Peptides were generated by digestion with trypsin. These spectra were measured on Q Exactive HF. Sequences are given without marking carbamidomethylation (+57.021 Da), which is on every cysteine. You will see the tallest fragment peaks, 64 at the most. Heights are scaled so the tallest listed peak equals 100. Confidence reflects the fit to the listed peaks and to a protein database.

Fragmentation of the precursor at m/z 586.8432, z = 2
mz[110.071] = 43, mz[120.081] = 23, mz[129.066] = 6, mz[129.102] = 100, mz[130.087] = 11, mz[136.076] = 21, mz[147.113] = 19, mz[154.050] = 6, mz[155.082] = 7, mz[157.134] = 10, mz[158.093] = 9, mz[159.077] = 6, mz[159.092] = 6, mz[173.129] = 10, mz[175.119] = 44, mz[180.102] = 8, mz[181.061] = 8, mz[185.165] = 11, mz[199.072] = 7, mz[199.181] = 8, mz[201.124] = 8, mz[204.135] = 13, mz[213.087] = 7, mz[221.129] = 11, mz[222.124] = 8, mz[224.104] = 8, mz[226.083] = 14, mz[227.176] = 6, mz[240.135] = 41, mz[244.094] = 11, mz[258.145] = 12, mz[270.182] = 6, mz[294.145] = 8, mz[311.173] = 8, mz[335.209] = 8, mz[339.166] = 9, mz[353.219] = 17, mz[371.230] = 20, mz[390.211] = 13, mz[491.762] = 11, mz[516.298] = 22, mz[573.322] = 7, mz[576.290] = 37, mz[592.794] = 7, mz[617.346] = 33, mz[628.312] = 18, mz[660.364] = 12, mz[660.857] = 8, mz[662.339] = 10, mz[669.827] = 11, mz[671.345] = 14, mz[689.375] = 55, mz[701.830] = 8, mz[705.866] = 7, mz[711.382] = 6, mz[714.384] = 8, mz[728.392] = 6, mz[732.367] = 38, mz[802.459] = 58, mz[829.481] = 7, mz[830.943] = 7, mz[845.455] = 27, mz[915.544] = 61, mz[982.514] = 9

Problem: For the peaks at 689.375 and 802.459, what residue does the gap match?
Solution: The spacing of 113.084 matches leucine or isoleucine (L/I), whose residue mass is 113.084.

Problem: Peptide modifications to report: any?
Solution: No, none.

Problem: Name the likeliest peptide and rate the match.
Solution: EKLLLWSQR [0.99]

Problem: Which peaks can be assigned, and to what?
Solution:
158.093 → y1-NH3
159.092 → imm W
175.119 → y1
240.135 → b2-H2O
258.145 → b2
353.219 → b3-H2O
371.230 → b3
390.211 → y3
576.290 → y4
689.375 → y5
802.459 → y6
915.544 → y7

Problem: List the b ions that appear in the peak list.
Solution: b2 and b3.

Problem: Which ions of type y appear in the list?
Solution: y1, y3, y4, y5, y6 and y7.

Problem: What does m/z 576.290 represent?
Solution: m/z: 576.290 | Ion: y4 | Description: the last 4 residues (WSQR), charge 1+

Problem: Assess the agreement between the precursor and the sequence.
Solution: The deviation from the calculated m/z of 586.8429 is +0.4 ppm.